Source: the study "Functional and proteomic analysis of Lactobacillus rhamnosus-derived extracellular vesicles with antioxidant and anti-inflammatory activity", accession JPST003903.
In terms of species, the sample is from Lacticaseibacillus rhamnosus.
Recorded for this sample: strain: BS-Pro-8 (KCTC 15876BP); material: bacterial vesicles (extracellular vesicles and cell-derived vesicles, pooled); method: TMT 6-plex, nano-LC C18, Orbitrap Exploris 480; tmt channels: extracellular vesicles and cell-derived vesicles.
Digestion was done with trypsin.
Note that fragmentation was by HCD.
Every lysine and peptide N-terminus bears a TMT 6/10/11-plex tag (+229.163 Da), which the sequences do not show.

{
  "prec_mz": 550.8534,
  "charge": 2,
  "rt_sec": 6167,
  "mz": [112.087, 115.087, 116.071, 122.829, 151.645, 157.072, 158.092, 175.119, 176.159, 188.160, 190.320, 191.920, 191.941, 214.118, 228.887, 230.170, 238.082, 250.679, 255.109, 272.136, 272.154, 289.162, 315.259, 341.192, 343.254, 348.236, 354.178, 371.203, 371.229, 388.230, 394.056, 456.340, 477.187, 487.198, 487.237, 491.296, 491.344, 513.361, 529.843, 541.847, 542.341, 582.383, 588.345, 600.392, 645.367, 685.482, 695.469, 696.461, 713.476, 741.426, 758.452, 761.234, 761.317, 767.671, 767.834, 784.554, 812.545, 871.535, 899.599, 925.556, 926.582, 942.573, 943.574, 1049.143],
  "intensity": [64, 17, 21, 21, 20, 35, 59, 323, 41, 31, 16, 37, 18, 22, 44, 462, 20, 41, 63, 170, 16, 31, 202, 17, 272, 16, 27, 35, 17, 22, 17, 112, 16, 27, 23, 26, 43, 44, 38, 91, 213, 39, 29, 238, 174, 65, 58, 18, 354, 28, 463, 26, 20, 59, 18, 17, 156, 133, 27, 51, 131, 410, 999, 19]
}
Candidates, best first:
1) ILGSLVNR - almost certain, 99%
Modifications: only the fixed ones
Calculated monoisotopic mass: 1099.6916 Da
Mass error: +0.6 ppm
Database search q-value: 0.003
Observed mass: 1099.692 Da
Cleavage: one end was not made by the enzyme
Fragment ions:
- y1, 175.119
- y2, 289.162
- y3, 388.230
- y5, 588.345
- y6, 645.367
- y7, 758.452
- b1, 343.254
- b2, 456.340
- b3, 513.361
- b4, 600.392
- b5, 713.476
- b6, 812.545
- b7, 926.582
- y1-17, 158.092
- y2-17, 272.136
- y3-17, 371.203
- y7-17, 741.426
- b4-18, 582.383
- b5-18, 695.469
- a1, 315.259
- a5, 685.482
- a6, 784.554
- prec-18^2, 541.847
- prec-17^2, 542.341
- int. VN, 214.118
- int. LGSL, 371.229
- Imm-R-17, 112.087
- tag ion, 230.170